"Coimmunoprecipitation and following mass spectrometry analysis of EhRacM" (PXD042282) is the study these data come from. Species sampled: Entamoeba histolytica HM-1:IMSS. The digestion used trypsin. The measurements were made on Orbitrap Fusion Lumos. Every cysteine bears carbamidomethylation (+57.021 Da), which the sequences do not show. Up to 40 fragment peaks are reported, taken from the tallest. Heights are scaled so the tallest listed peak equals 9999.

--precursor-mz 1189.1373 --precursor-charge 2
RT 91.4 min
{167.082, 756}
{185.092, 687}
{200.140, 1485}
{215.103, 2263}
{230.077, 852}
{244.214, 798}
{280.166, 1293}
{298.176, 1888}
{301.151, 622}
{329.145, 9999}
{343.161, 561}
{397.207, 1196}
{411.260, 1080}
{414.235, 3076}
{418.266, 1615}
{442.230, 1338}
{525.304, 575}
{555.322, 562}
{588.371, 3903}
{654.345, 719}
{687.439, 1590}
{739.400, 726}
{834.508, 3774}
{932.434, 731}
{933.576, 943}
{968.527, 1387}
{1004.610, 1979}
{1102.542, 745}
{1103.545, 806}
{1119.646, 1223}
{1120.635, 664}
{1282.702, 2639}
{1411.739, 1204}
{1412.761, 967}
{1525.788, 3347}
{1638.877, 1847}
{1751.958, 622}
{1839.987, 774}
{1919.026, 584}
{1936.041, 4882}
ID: VDNIPSLLNEYDAVFVGIGTLK [99%]
PTMs: none; Chemical formula: C109H173N25O34; Calculated mass: 2376.2577 Da; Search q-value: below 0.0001; Protein: Glutamate synthase beta subunit, putative (EHI_110520, C4LUA1); Organism: Entamoeba histolytica; Neutral mass: 2376.260 Da; Residues whose order the peaks leave open: V1-D2, P5-S6, G17-I18, G19-K22
Identified fragments:
418.266	y4
588.371	y6 +GI
687.439	y7 +V
834.508	y8 +F
933.576	y9 +V
1004.610	y10 +A
1119.646	y11 +D
1282.702	y12 +Y
1411.739	y13 +E
1525.788	y14 +N
1638.877	y15 +L
1751.958	y16 +L
1936.041	y18 +PS
968.527	y18^2
215.103	b2 +VD
329.145	b3 +N
442.230	b4 +I
739.400	b7 +PSL
1919.026	y18-NH3
301.151	a3
414.235	a4
167.082	PS-H2O internal
185.092	PS internal
230.077	DN internal
280.166	IPS-H2O internal
298.176	IPS internal
343.161	DNI internal
411.260	IPSL internal
525.304	PSLLN internal
654.345	PSLLNE internal